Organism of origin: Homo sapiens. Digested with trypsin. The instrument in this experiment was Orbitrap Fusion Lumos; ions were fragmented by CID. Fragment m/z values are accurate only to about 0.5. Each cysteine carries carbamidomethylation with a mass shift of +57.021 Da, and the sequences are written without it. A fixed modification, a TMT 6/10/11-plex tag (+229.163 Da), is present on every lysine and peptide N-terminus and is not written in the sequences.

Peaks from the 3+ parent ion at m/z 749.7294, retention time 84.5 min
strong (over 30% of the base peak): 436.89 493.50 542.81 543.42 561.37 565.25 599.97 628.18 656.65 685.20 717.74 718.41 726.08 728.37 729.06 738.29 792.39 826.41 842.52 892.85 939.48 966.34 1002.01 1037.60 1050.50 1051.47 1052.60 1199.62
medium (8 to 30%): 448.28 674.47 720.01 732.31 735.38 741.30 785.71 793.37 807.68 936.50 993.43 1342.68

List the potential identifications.
NHYEVLVLGGGSGGITM[Oxidation]AAR (prob. 99%)

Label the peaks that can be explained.
493.50 b6^2, 628.18 b9^2, 728.37 b12^2, 542.81 b7^2, 685.20 b11^2, 656.65 b10^2, 436.89 b5^2, 738.29 y16^2, 792.39 y8, 892.85 b16^2, 1050.50 y12, 565.25 y5, 966.34 b17^2, 1002.01 b18^2, 785.71 b14^2, 793.37 y8 iso1, 735.38 y7, 993.43 y11, 936.50 y10

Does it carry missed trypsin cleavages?
None were missed.